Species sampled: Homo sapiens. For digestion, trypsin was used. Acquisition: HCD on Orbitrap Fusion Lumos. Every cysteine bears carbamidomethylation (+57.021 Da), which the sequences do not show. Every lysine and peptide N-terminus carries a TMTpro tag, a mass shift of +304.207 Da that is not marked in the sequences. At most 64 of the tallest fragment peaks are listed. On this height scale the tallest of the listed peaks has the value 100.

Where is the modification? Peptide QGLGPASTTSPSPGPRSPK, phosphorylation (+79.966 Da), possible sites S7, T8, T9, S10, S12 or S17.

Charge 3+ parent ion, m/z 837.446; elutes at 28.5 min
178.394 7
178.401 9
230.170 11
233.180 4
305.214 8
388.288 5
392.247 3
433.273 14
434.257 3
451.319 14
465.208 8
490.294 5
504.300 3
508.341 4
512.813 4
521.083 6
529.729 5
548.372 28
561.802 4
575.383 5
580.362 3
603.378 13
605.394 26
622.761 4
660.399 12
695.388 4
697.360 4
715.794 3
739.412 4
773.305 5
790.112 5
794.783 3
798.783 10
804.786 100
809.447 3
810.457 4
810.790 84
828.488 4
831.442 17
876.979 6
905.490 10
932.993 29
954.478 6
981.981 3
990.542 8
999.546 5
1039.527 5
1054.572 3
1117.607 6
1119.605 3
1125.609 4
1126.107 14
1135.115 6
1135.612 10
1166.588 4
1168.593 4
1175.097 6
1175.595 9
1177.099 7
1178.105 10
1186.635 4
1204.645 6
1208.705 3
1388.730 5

For y7^2+ at 561.802 and b12 at 1388.730, S17 gives a match and placement on S12 gives none. Modification at S17 explains y7^2+ at 561.802, b10 at 1204.645 and b12 at 1388.730; modification at S10 does not. Looking at b9 at 1117.607, b10 at 1204.645 and b12 at 1388.730, the match is with S17, not with T9. Answer: S17 (QGLGPASTTSPSPGPRS(+79.97)PK).

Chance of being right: 0.99
Labelled peaks:
prec-H3PO4^3+: 804.786
b17-H3PO4^2+: 932.993
y2: 548.372
prec-H2O^3+: 831.442
y1: 451.319
b1: 433.273
b3: 603.378
b4: 660.399
y16-H3PO4^2+: 905.490
tag ion: 305.214
y18-H3PO4^2+: 990.542
b10: 1204.645
b9: 1117.607
y16^2+: 954.478
y15-H3PO4^2+: 876.979
a3: 575.383
y18^2+: 1039.527
b2: 490.294
b12: 1388.730
b8-NH3: 999.546
b6: 828.488
y7^2+: 561.802
y7-H3PO4^2+: 512.813
y10^2+: 697.360
b10-H2O: 1186.635
y9-H3PO4: 1208.705
b17^2+: 981.981